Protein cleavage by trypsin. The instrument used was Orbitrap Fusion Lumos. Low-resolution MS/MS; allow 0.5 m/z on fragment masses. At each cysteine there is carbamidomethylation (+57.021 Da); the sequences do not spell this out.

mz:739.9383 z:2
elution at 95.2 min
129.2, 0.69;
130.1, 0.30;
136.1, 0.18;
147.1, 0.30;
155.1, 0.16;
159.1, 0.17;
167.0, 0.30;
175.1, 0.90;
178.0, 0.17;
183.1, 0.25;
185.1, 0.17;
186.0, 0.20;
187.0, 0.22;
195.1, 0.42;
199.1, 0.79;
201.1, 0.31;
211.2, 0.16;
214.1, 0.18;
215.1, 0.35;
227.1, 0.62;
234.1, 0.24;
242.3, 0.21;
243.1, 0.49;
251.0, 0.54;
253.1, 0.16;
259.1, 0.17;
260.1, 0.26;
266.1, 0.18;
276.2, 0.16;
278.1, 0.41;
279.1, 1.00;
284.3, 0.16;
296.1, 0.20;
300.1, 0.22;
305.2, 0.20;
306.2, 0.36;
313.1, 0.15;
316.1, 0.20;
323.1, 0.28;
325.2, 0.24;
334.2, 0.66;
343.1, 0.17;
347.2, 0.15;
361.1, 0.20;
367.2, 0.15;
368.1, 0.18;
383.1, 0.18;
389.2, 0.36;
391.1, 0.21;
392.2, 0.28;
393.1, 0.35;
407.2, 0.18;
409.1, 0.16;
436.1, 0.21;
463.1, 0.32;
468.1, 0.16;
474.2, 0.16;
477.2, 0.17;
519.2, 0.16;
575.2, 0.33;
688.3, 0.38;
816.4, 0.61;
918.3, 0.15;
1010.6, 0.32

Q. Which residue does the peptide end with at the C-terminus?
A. That is arginine (R).

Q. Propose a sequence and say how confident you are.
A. LLELGHQITVVTR
Reliability: 0.99

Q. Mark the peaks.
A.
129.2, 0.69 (?);
130.1, 0.30 (?);
136.1, 0.18 (?);
147.1, 0.30 (?);
155.1, 0.16 (?);
159.1, 0.17 (?);
167.0, 0.30 (?);
175.1, 0.90 (y1);
178.0, 0.17 (?);
183.1, 0.25 (?);
185.1, 0.17 (?);
186.0, 0.20 (?);
187.0, 0.22 (?);
195.1, 0.42 (?);
199.1, 0.79 (a2);
201.1, 0.31 (?);
211.2, 0.16 (?);
214.1, 0.18 (?);
215.1, 0.35 (?);
227.1, 0.62 (b2);
234.1, 0.24 (?);
242.3, 0.21 (?);
243.1, 0.49 (?);
251.0, 0.54 (?);
253.1, 0.16 (?);
259.1, 0.17 (y2-17);
260.1, 0.26 (?);
266.1, 0.18 (?);
276.2, 0.16 (y2);
278.1, 0.41 (?);
279.1, 1.00 (?);
284.3, 0.16 (?);
296.1, 0.20 (?);
300.1, 0.22 (?);
305.2, 0.20 (?);
306.2, 0.36 (?);
313.1, 0.15 (?);
316.1, 0.20 (?);
323.1, 0.28 (?);
325.2, 0.24 (?);
334.2, 0.66 (?);
343.1, 0.17 (?);
347.2, 0.15 (?);
361.1, 0.20 (?);
367.2, 0.15 (?);
368.1, 0.18 (?);
383.1, 0.18 (?);
389.2, 0.36 (?);
391.1, 0.21 (?);
392.2, 0.28 (?);
393.1, 0.35 (?);
407.2, 0.18 (?);
409.1, 0.16 (?);
436.1, 0.21 (?);
463.1, 0.32 (?);
468.1, 0.16 (?);
474.2, 0.16 (y4);
477.2, 0.17 (?);
519.2, 0.16 (?);
575.2, 0.33 (y5);
688.3, 0.38 (y6);
816.4, 0.61 (y7);
918.3, 0.15 (?);
1010.6, 0.32 (y9)

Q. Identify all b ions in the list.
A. b2.

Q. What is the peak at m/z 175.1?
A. The annotation at m/z 175.1 is y1, which stands for the last residue (R), charge 1+.

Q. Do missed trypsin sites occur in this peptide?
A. None present.

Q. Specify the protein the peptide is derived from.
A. Epimerase family protein YfcH (yfcH, P77775), residues 20 to 32.